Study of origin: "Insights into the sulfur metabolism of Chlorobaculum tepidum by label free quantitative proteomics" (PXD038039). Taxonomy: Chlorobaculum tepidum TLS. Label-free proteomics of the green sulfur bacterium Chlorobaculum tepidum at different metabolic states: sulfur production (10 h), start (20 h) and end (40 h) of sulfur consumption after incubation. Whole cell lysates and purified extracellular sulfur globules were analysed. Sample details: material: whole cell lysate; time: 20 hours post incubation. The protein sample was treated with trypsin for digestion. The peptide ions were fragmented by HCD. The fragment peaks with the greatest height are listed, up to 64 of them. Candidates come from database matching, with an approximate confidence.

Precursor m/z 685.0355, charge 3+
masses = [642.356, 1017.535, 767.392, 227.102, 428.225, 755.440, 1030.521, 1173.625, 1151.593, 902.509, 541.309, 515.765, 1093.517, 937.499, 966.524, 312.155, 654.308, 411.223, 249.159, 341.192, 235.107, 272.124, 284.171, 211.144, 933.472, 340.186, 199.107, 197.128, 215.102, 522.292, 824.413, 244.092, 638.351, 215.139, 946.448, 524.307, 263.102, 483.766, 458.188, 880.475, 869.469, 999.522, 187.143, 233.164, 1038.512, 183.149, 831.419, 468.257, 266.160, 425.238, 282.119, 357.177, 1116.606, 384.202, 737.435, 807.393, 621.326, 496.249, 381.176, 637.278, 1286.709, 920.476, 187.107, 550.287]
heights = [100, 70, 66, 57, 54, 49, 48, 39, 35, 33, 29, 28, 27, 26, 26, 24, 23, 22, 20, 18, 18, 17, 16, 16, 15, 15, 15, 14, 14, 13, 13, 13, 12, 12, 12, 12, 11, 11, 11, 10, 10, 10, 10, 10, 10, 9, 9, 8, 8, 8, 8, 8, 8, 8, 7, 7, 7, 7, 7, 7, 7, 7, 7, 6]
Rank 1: IPVDVNELGVDFLTISGHK
Chance of being right: 98%
Mods: none | Elemental formula: C93H149N23O29 | Theoretical neutral mass: 2052.0892 Da | Mass error: -2.2 ppm | Share of listed intensity explained: 70% | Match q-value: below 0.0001 | Protein match: cysteine desulfurase (iscS, Q8KB03) | Protein positions: 190-208 | Taxon: Chlorobaculum tepidum | Observed mass: 2052.085 Da
Explained peaks:
mz,ion
284.171,y2
341.192,y3
428.225,y4
541.309,y5
642.356,y6
755.440,y7
902.509,y8
1017.535,y9
1116.606,y10
1173.625,y11
1286.709,y12
211.144,b2
425.238,b4
524.307,b5
638.351,b6
767.392,b7
880.475,b8
937.499,b9
1151.593,b11
266.160,y2-18
737.435,y7-18
999.522,y9-18
550.287,y10-17^2
621.326,b6-17
920.476,b9-17
183.149,a2
187.107,internal-VD-28
187.143,internal-LT-28
197.128,internal-PV
215.102,internal-VD
215.139,internal-LT
235.107,internal-DF-28
244.092,internal-NE
263.102,internal-DF
272.124,internal-GVD
282.119,internal-SGH
312.155,internal-PVD
357.177,internal-NEL
411.223,internal-PVDV
458.188,internal-DVNE
654.308,internal-PVDVNE